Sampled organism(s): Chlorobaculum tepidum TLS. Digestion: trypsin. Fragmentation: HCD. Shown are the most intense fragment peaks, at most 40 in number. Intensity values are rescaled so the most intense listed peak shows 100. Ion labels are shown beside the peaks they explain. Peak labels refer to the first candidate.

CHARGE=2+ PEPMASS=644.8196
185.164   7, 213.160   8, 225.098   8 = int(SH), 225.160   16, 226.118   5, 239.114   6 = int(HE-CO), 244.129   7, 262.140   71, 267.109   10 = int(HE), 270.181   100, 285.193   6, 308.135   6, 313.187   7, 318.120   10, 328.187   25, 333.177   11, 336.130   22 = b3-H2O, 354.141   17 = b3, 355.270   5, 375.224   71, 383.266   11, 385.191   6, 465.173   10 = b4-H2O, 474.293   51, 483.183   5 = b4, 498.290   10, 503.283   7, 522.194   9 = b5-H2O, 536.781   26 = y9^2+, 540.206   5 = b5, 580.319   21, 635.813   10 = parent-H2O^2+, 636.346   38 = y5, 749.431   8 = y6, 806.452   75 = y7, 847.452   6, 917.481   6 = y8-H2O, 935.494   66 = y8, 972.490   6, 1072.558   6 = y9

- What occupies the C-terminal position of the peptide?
  Arginine (R).

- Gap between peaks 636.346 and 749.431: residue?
  A gap of 113.085 fits leucine or isoleucine (L/I), residue mass 113.084.

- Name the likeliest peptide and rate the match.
  ESHEGIGQYIR, probability 0.99

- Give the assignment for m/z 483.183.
  At m/z 483.183: b4, corresponding to the first 4 residues (ESHE), charge 1+.

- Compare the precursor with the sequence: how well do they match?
  The m/z should be 644.8177 in theory, so the error is +3.0 ppm.